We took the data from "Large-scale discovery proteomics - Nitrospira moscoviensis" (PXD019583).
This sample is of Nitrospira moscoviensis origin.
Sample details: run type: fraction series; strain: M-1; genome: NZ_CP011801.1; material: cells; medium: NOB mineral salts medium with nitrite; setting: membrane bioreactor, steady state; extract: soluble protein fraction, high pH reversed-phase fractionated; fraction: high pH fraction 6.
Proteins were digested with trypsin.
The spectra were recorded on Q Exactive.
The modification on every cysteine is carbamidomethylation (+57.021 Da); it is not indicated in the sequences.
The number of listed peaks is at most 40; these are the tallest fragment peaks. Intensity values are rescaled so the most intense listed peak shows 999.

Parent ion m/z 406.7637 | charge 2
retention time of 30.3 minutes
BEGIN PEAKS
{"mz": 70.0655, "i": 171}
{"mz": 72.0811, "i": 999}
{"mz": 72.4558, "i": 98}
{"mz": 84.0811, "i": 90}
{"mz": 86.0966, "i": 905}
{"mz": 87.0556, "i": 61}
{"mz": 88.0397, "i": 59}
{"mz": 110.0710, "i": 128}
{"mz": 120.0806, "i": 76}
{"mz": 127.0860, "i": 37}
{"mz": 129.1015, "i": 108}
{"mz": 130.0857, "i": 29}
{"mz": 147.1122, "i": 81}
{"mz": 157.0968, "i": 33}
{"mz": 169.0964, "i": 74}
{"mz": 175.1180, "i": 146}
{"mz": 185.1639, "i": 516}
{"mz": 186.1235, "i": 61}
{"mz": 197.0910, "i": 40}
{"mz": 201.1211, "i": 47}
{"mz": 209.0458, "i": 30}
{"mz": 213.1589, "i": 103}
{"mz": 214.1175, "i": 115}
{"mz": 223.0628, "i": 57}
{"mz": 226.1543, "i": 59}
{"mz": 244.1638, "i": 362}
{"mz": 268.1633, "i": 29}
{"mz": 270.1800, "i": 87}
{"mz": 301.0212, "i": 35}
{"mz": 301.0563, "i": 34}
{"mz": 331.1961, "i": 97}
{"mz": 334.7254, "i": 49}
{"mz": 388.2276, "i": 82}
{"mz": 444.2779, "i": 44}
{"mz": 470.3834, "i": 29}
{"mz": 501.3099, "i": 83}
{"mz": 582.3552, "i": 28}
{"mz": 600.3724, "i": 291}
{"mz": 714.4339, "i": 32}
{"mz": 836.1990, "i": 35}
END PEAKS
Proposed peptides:
* VIGVLSPK, firm, 99%
Calculated mass: 811.5167 Da; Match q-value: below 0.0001; Precursor neutral mass: 811.513 Da; Residues the ladder does not order: V1-I2
Ion assignments:
BEGIN PEAKS
{"mz": 70.0655, "i": 171} P immonium
{"mz": 72.0811, "i": 999} V immonium
{"mz": 72.4558, "i": 98} unknown
{"mz": 84.0811, "i": 90} K-NH3 immonium
{"mz": 86.0966, "i": 905} L/I immonium
{"mz": 87.0556, "i": 61} unknown
{"mz": 88.0397, "i": 59} unknown
{"mz": 110.0710, "i": 128} unknown
{"mz": 120.0806, "i": 76} unknown
{"mz": 127.0860, "i": 37} unknown
{"mz": 129.1015, "i": 108} y(1)-H2O+
{"mz": 130.0857, "i": 29} y(1)-NH3+
{"mz": 147.1122, "i": 81} y(1)+
{"mz": 157.0968, "i": 33} GV internal
{"mz": 169.0964, "i": 74} unknown
{"mz": 175.1180, "i": 146} unknown
{"mz": 185.1639, "i": 516} a(2)+
{"mz": 186.1235, "i": 61} unknown
{"mz": 197.0910, "i": 40} unknown
{"mz": 201.1211, "i": 47} LS internal
{"mz": 209.0458, "i": 30} unknown
{"mz": 213.1589, "i": 103} b(2)+
{"mz": 214.1175, "i": 115} unknown
{"mz": 223.0628, "i": 57} unknown
{"mz": 226.1543, "i": 59} y(2)-H2O+
{"mz": 244.1638, "i": 362} y(2)+
{"mz": 268.1633, "i": 29} unknown
{"mz": 270.1800, "i": 87} b(3)+
{"mz": 301.0212, "i": 35} unknown
{"mz": 301.0563, "i": 34} unknown
{"mz": 331.1961, "i": 97} y(3)+
{"mz": 334.7254, "i": 49} unknown
{"mz": 388.2276, "i": 82} unknown
{"mz": 444.2779, "i": 44} y(4)+
{"mz": 470.3834, "i": 29} unknown
{"mz": 501.3099, "i": 83} unknown
{"mz": 582.3552, "i": 28} y(6)-H2O+
{"mz": 600.3724, "i": 291} y(6)+
{"mz": 714.4339, "i": 32} unknown
{"mz": 836.1990, "i": 35} unknown
END PEAKS